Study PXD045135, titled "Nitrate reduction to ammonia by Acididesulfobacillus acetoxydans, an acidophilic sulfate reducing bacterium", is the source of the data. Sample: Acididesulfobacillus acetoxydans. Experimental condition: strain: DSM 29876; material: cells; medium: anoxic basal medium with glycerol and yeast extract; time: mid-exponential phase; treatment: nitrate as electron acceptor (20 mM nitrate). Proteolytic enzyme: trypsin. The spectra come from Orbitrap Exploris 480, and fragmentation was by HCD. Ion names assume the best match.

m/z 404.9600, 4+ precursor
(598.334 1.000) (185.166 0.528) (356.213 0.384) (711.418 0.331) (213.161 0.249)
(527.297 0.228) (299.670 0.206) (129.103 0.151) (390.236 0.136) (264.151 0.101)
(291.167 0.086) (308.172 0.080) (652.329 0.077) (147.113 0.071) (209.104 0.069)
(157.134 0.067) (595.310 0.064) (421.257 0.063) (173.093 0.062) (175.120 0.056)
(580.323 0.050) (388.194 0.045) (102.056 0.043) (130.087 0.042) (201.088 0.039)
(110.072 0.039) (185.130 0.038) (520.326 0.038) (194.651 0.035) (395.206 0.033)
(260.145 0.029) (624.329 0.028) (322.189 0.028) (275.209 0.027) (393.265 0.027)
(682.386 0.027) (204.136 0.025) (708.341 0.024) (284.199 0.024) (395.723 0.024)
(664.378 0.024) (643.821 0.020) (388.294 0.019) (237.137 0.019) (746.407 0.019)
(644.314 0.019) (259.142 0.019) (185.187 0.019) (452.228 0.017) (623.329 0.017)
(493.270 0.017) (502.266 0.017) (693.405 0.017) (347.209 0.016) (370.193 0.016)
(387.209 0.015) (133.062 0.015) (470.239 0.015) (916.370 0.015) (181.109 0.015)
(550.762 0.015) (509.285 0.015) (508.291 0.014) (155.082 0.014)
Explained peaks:
m/z 147.113: y1
m/z 275.209: y2
m/z 388.294: y3
m/z 194.651: y3^2+
m/z 746.407: y6
m/z 595.310: y10^2+
m/z 652.329: y11^2+
m/z 185.130: b2
m/z 129.103: y1-18
m/z 130.087: y1-17
m/z 308.172: y5-17^2+
m/z 493.270: y8-18^2+
m/z 643.821: y11-17^2+
m/z 708.341: y12-17^2+
m/z 157.134: a2
m/z 102.056: E immonium
Possible sequences:
#1 LAENGEEKNEDIKK (90%)
Modifications: none
Elemental formula: C67H113N19O27
Calculated mass: 1615.8053 Da
Mass error: +3.4 ppm
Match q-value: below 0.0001
Protein's organism: Acididesulfobacillus acetoxydans
Stretches of unproven order: L1-A2, G5-K8, N9-D11
Looks chimeric with: VLAHVSGK [z=2] - y2 204.136, b2 213.161, b3 284.199, y3 291.167, y4 390.236, b4 421.257, b5 520.326, y5 527.297, y6 598.334, b7 664.378, y7 711.418